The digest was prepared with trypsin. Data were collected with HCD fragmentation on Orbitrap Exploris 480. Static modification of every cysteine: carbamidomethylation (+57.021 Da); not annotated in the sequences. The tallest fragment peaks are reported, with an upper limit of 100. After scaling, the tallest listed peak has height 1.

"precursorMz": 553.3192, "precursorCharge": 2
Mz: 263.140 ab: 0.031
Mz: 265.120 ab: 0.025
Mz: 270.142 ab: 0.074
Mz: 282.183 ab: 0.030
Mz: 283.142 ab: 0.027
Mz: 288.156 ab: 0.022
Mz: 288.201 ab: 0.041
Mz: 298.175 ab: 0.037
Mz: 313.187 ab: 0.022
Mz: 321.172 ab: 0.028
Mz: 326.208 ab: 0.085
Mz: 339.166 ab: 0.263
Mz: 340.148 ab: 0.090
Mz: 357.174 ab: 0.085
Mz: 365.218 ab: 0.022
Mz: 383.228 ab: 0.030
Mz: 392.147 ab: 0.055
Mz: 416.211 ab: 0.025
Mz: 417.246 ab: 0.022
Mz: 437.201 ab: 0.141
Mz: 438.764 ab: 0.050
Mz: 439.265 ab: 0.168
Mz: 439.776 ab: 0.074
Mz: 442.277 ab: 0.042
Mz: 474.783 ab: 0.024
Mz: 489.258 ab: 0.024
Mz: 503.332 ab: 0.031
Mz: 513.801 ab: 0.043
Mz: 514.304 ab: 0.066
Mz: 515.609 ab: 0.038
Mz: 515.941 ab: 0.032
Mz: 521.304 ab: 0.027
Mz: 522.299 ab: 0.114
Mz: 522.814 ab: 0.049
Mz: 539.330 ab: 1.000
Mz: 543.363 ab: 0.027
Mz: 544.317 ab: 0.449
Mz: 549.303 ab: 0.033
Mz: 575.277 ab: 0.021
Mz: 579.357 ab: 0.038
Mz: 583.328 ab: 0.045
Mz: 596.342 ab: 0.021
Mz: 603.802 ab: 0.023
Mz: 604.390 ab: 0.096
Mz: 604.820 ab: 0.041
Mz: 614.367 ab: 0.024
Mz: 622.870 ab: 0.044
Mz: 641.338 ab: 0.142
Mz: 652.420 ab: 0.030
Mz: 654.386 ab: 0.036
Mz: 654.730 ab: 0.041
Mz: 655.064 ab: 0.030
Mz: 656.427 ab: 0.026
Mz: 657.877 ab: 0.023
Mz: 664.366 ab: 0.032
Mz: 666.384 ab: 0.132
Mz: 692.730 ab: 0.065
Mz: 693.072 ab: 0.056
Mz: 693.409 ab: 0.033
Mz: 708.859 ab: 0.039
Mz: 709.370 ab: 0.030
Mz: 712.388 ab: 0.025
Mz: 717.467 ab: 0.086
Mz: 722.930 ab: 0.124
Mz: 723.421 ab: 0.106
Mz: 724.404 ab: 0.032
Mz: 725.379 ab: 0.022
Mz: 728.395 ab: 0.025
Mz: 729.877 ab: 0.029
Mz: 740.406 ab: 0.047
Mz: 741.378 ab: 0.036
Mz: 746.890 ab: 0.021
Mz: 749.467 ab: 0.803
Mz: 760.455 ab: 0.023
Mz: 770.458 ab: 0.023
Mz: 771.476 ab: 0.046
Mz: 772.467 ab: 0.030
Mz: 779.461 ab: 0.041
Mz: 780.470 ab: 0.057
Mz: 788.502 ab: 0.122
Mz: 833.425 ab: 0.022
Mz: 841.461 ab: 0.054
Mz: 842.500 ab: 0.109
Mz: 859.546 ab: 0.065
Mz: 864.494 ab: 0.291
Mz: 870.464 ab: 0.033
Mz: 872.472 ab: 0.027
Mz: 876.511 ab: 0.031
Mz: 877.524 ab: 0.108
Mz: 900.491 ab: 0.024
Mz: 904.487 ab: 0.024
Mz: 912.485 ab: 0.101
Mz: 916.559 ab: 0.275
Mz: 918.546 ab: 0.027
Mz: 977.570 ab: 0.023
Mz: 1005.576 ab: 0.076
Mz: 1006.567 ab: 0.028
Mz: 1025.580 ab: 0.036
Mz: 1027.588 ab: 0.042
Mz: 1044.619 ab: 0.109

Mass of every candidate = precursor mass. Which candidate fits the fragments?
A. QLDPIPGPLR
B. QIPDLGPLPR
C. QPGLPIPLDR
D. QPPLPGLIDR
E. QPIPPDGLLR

Choose A, QLDPIPGPLR. Matched b and y fragment ions: 9 for A, 4 for B, 2 for C, 1 for D and 2 for E.

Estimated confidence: near certain
Explained peaks:
288.201: y2+
339.166: b3-H2O+
340.148: b3-NH3+
357.174: b3+
365.218: PIPG internal
437.201: b4-NH3+
442.277: y4+
522.299: y5-NH3+
539.330: y5+
544.317: prec-H2O++
549.303: b5-H2O+
652.420: y6+
664.366: b6+
749.467: y7+
864.494: y8+
977.570: y9+